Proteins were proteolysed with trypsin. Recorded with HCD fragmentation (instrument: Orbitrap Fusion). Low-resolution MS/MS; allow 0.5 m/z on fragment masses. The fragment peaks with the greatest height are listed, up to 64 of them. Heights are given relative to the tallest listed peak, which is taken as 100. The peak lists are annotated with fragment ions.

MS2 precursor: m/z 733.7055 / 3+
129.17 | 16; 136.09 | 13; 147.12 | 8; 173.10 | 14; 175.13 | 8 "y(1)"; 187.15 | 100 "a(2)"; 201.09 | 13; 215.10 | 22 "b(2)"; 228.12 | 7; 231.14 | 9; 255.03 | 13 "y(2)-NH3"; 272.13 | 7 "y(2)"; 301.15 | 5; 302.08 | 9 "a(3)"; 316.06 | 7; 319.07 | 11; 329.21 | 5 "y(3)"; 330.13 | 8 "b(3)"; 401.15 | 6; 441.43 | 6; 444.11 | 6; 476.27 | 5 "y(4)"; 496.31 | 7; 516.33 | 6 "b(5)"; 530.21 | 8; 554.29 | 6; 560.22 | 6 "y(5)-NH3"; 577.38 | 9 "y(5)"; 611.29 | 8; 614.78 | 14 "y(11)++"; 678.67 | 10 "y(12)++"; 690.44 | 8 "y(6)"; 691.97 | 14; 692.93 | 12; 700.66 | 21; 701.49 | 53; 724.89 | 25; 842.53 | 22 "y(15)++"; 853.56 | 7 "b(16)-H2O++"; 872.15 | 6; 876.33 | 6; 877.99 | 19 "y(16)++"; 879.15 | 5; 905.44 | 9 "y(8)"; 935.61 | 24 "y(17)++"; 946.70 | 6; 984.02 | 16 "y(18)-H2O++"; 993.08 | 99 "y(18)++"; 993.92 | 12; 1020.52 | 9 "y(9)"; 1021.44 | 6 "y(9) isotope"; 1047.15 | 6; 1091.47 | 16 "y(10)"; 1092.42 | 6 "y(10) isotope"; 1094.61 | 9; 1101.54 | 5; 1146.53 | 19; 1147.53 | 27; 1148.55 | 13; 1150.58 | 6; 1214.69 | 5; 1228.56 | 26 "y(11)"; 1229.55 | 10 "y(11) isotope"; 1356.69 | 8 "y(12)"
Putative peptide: TLN[Deamidated]DAVEVKHADNTLTFGPR
Match confidence: very strong, 99%
PTMs: deamidation on N3; Calculated mass: 2198.0968 Da; Mass error: -0.9 ppm; Explained intensity: 56%; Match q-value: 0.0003; Neutral mass: 2198.095 Da; Order not fixed by the main ion series: T1-L2, V6-V8, N13-T14